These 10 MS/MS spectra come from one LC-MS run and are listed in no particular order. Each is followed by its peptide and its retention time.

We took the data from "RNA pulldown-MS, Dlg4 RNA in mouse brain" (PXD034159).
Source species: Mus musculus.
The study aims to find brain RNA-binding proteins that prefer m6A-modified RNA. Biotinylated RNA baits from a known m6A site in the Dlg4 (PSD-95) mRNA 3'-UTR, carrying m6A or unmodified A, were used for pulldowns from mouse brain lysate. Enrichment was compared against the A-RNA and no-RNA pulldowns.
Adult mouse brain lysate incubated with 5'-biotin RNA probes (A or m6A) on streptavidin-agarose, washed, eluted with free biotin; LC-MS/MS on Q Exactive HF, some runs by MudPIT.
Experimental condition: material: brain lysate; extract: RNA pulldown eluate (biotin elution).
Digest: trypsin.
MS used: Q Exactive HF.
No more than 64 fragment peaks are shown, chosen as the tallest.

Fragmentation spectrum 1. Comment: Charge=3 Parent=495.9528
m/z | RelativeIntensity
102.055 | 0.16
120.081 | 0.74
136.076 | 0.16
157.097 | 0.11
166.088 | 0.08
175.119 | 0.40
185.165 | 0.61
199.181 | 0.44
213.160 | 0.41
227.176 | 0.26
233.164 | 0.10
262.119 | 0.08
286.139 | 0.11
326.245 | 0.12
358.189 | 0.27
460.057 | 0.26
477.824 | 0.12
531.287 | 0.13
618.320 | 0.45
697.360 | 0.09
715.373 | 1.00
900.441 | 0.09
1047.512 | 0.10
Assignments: {"175.12": "y1 +R", "531.29": "y4 +LQD", "618.32": "y5 +S", "715.37": "y6 +P", "358.19": "y6++", "900.44": "y8 +NA", "1047.51": "y9 +F", "213.16": "b2 +VL", "326.25": "b3 +I", "697.36": "y6-H2O", "185.17": "a2", "199.18": "int(LI-CO)", "227.18": "int(LI)", "262.12": "int(FN)", "120.08": "immonium F"}
Top candidate: VLIIFNAPSLQDR
Chance of being right: 99%
tR = 60.1 min

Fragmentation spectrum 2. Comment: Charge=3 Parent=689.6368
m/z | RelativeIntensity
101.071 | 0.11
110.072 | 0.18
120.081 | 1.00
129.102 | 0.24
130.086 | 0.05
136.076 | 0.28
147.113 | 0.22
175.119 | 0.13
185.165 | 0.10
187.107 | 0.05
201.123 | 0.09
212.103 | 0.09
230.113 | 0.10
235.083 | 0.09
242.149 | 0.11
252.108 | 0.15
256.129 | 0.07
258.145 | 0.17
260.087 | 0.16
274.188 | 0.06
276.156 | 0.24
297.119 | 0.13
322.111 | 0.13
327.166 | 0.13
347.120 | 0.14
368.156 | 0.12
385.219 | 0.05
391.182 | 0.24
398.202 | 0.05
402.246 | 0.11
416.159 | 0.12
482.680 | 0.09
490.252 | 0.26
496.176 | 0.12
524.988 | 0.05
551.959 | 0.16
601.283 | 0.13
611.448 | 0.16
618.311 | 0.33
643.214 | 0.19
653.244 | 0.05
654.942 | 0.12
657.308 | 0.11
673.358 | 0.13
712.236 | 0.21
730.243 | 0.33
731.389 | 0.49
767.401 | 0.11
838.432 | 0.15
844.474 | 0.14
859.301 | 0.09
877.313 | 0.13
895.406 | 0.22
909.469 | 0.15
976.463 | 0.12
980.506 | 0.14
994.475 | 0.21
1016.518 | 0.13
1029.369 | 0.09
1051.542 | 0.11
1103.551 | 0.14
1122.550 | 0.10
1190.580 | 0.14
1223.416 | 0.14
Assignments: {"147.11": "y1 +K", "276.16": "y2 +E", "391.18": "y3 +D", "490.25": "y4 +V", "618.31": "y5 +Q", "731.39": "y6 +I", "844.47": "y7 +I", "1016.52": "y9 +GD", "1103.55": "y10 +S", "1190.58": "y11 +S", "252.11": "b2 +NH", "496.18": "b4 +DE", "643.21": "b5 +M[+15.9949]", "322.11": "b5++", "730.24": "b6 +S", "877.31": "b7 +F", "482.68": "b8++ +S", "1223.42": "b11 +SGD", "129.10": "y1-H2O", "130.09": "y1-NH3", "258.15": "y2-H2O", "601.28": "y5-NH3", "235.08": "b2-NH3", "712.24": "b6-H2O", "859.30": "b7-H2O", "242.15": "int(IQ)", "260.09": "int(SGD)", "347.12": "int(SSGD)", "101.07": "immonium Q", "110.07": "immonium H", "120.08": "immonium F"}
Top candidate: NHDEM[+15.9949]SFSSGDIIQVDEK
Chance of being right: 99%
tR = 38.4 min

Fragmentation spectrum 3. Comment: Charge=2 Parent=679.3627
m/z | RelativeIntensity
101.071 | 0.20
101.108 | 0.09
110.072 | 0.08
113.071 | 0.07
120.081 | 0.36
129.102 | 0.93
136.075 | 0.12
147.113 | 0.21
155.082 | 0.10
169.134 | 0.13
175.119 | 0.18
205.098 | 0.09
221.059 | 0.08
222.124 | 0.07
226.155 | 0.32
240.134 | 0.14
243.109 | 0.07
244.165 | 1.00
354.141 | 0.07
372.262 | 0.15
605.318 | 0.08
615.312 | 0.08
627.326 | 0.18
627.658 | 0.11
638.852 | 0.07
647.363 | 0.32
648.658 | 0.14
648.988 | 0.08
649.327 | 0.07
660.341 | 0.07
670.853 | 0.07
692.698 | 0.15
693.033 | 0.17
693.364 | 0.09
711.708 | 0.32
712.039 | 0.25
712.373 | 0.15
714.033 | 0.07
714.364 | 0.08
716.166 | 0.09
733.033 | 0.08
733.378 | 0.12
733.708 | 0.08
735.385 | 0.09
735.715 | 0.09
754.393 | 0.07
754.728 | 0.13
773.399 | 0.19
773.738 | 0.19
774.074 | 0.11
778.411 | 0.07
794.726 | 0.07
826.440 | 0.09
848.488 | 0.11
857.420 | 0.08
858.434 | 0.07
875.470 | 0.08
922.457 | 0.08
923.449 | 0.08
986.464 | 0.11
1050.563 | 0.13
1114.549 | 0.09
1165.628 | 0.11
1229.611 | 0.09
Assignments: {"147.11": "y1 +K", "244.17": "y2 +P", "372.26": "y3 +K", "848.49": "y7", "1229.61": "y10 +SM[+15.9949]F", "615.31": "y10++", "857.42": "b7", "986.46": "b8 +E", "1114.55": "b9 +K", "129.10": "y1-H2O", "226.16": "y2-H2O", "1165.63": "y10-CH4SO", "1050.56": "b9-CH4SO", "101.11": "a1", "647.36": "parent-CH4SO++", "670.85": "parent-NH3++", "120.08": "immonium F"}
Top candidate: KSM[+15.9949]FTFVEKPK
Chance of being right: 99%
tR = 28.1 min

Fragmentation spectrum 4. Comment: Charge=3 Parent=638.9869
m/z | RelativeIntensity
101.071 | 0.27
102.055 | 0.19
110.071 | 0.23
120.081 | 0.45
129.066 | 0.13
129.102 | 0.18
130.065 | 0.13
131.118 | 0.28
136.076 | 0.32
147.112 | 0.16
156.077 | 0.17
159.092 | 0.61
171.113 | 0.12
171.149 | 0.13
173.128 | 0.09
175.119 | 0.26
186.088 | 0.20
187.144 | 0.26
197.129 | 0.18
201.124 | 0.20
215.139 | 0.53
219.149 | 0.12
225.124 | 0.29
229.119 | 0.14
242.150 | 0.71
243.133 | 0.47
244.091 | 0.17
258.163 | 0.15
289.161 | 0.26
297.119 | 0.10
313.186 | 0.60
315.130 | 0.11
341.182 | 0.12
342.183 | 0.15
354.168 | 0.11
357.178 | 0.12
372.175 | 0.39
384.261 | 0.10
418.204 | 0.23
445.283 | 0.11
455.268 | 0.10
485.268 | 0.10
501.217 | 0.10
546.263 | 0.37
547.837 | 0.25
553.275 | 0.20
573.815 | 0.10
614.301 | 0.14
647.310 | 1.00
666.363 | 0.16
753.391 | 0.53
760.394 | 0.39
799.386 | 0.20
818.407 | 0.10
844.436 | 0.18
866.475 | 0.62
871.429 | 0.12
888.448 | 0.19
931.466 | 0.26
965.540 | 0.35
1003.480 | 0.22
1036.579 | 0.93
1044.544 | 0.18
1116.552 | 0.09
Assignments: {"175.12": "y1 +R", "289.16": "y2 +N", "418.20": "y3 +E", "546.26": "y4 +Q", "647.31": "y5 +T", "760.39": "y6 +L", "888.45": "y7 +Q", "1003.48": "y8 +D", "1116.55": "y9 +L", "243.13": "b2 +IE", "372.18": "b3 +E", "614.30": "b5 +LE", "799.39": "b7 +GQ", "871.43": "y7-NH3", "225.12": "b2-H2O", "354.17": "b3-H2O", "215.14": "a2", "297.12": "int(EGQ-H2O)", "315.13": "int(EGQ)", "357.18": "int(QLD)", "501.22": "int(EELE)", "101.07": "immonium Q", "102.06": "immonium E"}
Top candidate: IEELEGQLDQLTQENR
Chance of being right: 99%
tR = 47.6 min

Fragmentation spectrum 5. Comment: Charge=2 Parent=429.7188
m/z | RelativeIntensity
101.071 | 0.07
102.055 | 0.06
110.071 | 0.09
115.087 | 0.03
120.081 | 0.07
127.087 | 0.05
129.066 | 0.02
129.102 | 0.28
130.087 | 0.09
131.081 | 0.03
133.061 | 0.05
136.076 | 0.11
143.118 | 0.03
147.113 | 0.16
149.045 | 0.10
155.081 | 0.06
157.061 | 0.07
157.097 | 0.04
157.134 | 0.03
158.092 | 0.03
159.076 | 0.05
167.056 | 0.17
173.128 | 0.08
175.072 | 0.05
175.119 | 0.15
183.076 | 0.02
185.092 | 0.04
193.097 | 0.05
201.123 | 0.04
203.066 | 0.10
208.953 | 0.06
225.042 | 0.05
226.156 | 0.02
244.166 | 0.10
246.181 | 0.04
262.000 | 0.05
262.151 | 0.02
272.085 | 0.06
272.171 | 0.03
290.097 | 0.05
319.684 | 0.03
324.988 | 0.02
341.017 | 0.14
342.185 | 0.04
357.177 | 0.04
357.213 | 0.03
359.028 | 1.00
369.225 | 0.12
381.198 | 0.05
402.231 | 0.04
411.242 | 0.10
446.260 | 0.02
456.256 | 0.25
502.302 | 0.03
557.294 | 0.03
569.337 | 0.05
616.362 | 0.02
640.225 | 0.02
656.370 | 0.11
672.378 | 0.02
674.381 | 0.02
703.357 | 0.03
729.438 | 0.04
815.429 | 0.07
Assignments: {"175.12": "y1 +R", "272.17": "y2 +P", "369.23": "y3 +P", "456.26": "y4 +S", "569.34": "y5 +L", "656.37": "y6 +S", "203.07": "b2 +SD", "290.10": "b3 +S", "158.09": "y1-NH3", "319.68": "y6-H2O++", "272.09": "b3-H2O", "175.07": "a2"}
Top candidate: SDSLSPPR
Chance of being right: 99%
tR = 21.0 min

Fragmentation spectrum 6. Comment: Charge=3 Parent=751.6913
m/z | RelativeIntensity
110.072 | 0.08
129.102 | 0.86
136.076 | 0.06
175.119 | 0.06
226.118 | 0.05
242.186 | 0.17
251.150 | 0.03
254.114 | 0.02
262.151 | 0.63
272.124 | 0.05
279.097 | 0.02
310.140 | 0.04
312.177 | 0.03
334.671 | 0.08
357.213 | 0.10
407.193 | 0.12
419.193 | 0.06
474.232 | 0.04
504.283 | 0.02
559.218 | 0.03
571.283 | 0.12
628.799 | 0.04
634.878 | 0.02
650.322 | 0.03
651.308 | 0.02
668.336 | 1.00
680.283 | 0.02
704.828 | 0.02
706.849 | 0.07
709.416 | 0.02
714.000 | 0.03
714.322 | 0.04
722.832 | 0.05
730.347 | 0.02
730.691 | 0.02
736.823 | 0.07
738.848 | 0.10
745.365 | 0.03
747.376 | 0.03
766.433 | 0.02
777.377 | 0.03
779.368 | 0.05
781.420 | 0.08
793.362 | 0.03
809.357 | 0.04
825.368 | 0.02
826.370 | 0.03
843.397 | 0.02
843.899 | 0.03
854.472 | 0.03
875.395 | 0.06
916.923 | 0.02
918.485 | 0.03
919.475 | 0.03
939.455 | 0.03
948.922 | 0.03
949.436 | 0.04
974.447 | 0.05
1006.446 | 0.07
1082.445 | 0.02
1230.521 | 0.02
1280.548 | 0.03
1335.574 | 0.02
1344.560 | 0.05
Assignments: {"175.12": "y1 +R", "262.15": "y2 +S", "474.23": "y4 +PD", "571.28": "y5 +P", "668.34": "y6 +P", "334.67": "y6++", "781.42": "y7 +L", "918.49": "y8 +H", "738.85": "y13++", "875.40": "y16++ +GSE", "948.92": "y17++ +F", "1006.45": "y18++ +D", "714.00": "y19+++ +K", "242.19": "b2 +LK", "357.21": "b3 +D", "504.28": "b4 +F", "777.38": "b7 +GSE", "736.82": "b13++", "793.36": "b14++ +L", "650.32": "y6-H2O", "651.31": "y6-NH3", "706.85": "y13-CH4SO++", "843.40": "y16-CH4SO++", "974.45": "y18-CH4SO++", "226.12": "int(PQ)", "251.15": "int(HL)", "310.14": "int(PPD)", "407.19": "int(PPPD)", "559.22": "int(PQM[+15.9949]AD)", "110.07": "immonium H", "843.90": "y16-CH4SO++ isotope"}
Top candidate: LKDFGSEPQM[+15.9949]ADHLPPPDSR
Chance of being right: 99%
tR = 30.0 min

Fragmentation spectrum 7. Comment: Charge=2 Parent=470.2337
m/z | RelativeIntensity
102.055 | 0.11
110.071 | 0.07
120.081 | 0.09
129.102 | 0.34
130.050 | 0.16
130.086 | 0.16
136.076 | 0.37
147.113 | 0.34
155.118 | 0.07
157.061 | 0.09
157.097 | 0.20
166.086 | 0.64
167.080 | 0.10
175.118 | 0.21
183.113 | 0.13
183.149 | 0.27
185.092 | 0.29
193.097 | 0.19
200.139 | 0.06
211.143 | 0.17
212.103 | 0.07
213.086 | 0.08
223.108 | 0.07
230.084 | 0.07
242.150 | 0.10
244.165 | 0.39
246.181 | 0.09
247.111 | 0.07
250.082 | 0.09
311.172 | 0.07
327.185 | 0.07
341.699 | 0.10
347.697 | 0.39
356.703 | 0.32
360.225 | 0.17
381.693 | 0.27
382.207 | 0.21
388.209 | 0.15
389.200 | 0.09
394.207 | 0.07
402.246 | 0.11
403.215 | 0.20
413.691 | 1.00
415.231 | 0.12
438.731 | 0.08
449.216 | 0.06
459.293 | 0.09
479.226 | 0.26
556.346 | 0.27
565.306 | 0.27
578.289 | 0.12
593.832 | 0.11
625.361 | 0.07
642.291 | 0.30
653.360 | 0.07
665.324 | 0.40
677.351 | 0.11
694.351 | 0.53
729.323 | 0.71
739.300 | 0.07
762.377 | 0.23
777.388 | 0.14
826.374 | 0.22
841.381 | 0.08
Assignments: {"147.11": "y1 +K", "479.23": "y4 +GM[+15.9949]Q", "642.29": "y5 +Y", "729.32": "y6 +S", "826.37": "y7 +P", "413.69": "y7++", "211.14": "b2 +LP", "129.10": "y1-H2O", "130.09": "y1-NH3", "415.23": "y4-CH4SO", "578.29": "y5-CH4SO", "665.32": "y6-CH4SO", "762.38": "y7-CH4SO", "381.69": "y7-CH4SO++", "183.15": "a2", "136.08": "immonium Y"}
Top candidate: LPSYGM[+15.9949]QK
Chance of being right: 99%
tR = 21.3 min

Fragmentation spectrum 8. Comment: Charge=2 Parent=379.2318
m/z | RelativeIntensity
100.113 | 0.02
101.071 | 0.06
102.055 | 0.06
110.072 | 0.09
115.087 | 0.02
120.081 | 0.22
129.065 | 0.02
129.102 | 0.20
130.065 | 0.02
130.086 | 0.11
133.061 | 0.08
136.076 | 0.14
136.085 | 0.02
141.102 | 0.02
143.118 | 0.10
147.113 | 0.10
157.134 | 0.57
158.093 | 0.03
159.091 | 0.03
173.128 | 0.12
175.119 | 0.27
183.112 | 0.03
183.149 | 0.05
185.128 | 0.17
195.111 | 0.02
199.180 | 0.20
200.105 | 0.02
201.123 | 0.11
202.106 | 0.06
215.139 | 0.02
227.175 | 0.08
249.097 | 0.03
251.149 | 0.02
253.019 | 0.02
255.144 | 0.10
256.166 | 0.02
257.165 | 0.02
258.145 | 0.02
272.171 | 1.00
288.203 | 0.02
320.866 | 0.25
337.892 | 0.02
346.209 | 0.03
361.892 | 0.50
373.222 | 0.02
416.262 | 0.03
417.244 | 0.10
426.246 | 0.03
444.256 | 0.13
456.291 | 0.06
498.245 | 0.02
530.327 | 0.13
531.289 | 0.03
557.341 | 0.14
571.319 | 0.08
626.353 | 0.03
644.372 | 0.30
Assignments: {"175.12": "y1 +R", "272.17": "y2 +P", "373.22": "y3 +T", "444.26": "y4 +A", "557.34": "y5 +L", "644.37": "y6 +S", "201.12": "b2 +IS", "158.09": "y1-NH3", "255.14": "y2-NH3", "426.25": "y4-H2O", "183.11": "b2-H2O", "173.13": "a2"}
Top candidate: ISLATPR
Chance of being right: 99%
tR = 28.8 min

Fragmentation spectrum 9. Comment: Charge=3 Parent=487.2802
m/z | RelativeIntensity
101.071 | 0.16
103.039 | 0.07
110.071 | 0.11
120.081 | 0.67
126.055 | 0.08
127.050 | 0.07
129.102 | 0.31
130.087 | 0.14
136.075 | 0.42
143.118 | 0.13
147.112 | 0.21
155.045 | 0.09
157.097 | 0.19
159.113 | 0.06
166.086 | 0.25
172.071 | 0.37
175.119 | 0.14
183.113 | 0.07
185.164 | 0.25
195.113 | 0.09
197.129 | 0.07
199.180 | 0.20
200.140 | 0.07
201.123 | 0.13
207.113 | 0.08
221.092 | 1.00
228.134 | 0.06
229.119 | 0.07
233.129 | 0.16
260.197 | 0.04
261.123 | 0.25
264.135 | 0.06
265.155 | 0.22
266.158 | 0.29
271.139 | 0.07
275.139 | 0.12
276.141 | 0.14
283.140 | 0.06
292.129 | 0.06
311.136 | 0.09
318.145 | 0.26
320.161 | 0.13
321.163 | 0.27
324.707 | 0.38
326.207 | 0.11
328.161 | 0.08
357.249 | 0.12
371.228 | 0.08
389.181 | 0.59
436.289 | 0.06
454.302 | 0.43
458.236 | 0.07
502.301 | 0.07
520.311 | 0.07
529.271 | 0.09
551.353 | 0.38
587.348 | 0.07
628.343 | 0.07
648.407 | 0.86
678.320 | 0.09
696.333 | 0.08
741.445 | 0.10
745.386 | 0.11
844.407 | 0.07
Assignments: {"147.11": "y1 +K", "260.20": "y2 +I", "357.25": "y3 +P", "454.30": "y4 +P", "551.35": "y5 +P", "648.41": "y6 +P", "324.71": "y6++", "172.07": "b2 +GN", "271.14": "b3 +V", "328.16": "b4 +G", "129.10": "y1-H2O", "130.09": "y1-NH3", "436.29": "y4-H2O", "155.05": "b2-NH3", "311.14": "b4-NH3", "696.33": "b9-NH3", "228.13": "int(GIG)", "502.30": "int(PPPPI)"}
Top candidate: GNVGIGGSAVPPPPIK
Chance of being right: 99%
tR = 41.2 min

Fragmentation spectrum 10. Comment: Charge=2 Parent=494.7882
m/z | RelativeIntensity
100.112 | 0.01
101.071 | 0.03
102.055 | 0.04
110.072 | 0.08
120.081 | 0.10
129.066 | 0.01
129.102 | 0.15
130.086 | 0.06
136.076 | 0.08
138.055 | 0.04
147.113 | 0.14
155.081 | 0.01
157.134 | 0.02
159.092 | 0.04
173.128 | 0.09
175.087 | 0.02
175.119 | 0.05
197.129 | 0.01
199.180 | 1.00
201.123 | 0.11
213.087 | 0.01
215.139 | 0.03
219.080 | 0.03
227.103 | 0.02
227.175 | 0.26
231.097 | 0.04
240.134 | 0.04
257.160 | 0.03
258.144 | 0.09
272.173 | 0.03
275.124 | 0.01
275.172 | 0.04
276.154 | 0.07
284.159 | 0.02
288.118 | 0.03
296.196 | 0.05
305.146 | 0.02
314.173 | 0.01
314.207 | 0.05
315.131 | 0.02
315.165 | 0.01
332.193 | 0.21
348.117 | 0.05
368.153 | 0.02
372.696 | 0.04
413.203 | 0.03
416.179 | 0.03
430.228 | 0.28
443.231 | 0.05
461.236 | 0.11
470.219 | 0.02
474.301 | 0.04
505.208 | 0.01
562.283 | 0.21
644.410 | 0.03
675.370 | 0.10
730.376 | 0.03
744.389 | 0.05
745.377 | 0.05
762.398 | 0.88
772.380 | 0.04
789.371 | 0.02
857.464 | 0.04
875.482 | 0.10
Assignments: {"147.11": "y1 +K", "275.17": "y2 +Q", "332.19": "y3 +G", "461.24": "y4 +E", "562.28": "y5 +T", "675.37": "y6 +L", "762.40": "y7 +S", "875.48": "y8 +L", "227.18": "b2 +LL", "314.21": "b3 +S", "129.10": "y1-H2O", "130.09": "y1-NH3", "257.16": "y2-H2O", "258.14": "y2-NH3", "315.17": "y3-NH3", "744.39": "y7-H2O", "745.38": "y7-NH3", "372.70": "y7-H2O++", "857.46": "y8-H2O", "296.20": "b3-H2O", "199.18": "a2", "173.13": "int(LS-CO)", "197.13": "int(LT-H2O)", "201.12": "int(LS)", "213.09": "int(TE-H2O)", "215.14": "int(LT)", "231.10": "int(TE)", "288.12": "int(TEG)", "315.13": "int(EGQ)", "416.18": "int(TEGQ)", "101.07": "immonium Q", "102.06": "immonium E"}
Top candidate: LLSLTEGQK
Chance of being right: 99%
tR = 33.3 min